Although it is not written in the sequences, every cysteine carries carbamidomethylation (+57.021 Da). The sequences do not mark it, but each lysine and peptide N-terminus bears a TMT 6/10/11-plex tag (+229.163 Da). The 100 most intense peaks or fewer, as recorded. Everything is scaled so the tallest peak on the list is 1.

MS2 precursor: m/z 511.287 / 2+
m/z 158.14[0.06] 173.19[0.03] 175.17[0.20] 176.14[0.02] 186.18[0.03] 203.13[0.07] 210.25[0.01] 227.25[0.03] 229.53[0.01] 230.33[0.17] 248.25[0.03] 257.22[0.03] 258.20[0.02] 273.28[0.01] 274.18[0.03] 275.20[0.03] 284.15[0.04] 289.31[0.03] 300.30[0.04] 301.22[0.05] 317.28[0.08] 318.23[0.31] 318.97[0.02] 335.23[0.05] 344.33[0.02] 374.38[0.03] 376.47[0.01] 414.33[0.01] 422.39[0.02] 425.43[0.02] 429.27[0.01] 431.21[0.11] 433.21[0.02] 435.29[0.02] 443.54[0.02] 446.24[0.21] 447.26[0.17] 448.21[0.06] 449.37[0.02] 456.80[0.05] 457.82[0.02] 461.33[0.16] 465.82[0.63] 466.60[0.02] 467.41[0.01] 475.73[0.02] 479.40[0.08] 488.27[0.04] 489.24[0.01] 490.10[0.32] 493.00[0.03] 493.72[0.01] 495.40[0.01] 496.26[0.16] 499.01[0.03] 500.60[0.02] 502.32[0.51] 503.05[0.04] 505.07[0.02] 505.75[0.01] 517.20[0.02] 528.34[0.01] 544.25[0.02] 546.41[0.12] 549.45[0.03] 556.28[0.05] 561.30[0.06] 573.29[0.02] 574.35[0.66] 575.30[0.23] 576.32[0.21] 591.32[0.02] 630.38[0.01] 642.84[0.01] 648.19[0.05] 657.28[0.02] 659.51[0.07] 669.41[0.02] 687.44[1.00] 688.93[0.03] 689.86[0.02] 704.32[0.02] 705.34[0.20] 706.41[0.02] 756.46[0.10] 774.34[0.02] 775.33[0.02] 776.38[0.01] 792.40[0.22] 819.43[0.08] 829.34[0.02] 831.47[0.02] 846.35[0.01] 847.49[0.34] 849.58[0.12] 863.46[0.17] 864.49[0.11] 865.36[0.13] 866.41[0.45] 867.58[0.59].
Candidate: SGSIICR
Certainty: very strong, 99%
Modifications: only the fixed ones
Source protein: Small ribosomal subunit protein uS5 (PAPYR_3438, A0ABQ9YN29)
Protein positions: 179-185
Observed mass: 1020.559 Da
Stretches of unproven order: none
Matched peaks:
b5: 687.44
b4: 574.35
prec-H2O^2: 502.32
b6: 847.49
b4+i: 575.30
y6: 705.34
y1: 175.17
b3: 461.33
a4: 546.41
y3-NH3: 431.21
a6: 819.43
b1: 317.28
y1-NH3: 158.14
y3: 448.21
y4: 561.30
y2: 335.23
b4-H2O: 556.28
a1: 289.31
b2: 374.38
a3: 433.21
y6+i: 706.41
y3+i: 449.37

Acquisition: Material from Paratrimastix pyriformis was analysed. Protease used: trypsin. MS instrument: Orbitrap Fusion | fragmentation: CID. Fragment tolerance: 0.5 m/z.